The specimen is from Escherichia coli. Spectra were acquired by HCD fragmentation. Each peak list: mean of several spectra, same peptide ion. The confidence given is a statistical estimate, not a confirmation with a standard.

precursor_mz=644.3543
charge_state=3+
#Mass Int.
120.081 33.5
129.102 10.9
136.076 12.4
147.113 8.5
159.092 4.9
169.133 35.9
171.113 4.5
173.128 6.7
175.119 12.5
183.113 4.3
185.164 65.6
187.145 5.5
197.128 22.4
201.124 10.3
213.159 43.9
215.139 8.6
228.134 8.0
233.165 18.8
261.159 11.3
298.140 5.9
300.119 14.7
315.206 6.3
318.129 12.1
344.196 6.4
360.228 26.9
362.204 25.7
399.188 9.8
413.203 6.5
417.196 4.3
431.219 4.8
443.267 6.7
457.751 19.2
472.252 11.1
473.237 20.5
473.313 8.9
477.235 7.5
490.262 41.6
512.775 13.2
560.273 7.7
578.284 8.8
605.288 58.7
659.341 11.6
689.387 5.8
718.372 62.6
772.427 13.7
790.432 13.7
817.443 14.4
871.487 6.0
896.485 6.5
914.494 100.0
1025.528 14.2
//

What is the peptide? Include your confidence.
LVFITDTVQPVIN[Deamidated]QGGTK (confidence 99%)

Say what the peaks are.
y9	914.494
a2	185.164
y7	718.372
y6	605.288
b2	213.159
y5	490.262
PV-CO internal	169.133
imm. F	120.081
b3	360.228
y4	362.204
PV internal	197.128
y5-NH3	473.237
y9(2+)	457.751
FI-CO internal	233.165
TDT-H2O internal	300.119
y8	817.443
y10-NH3	1025.528
b7-H2O	772.427
b7	790.432
y10-H2O(2+)	512.775
TDT internal	318.129
FI internal	261.159
y5-H2O	472.252
y1-H2O	129.102
TV internal	201.124
b4	473.313
IT internal	215.139
y1	147.113
VQ internal	228.134
FITD internal	477.235
TV-CO internal	173.128
y9-H2O	896.485
y4-H2O	344.196
b8-H2O	871.487
b6	689.387
IT-CO internal	187.145
ITDT internal	431.219
TDTV internal	417.196
TV-H2O internal	183.113

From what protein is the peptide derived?
Uncharacterized lipoprotein YbaY (ybaY, P77717), residues 128 to 145.

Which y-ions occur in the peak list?
y1, y4, y5, y6, y7, y8 and y9.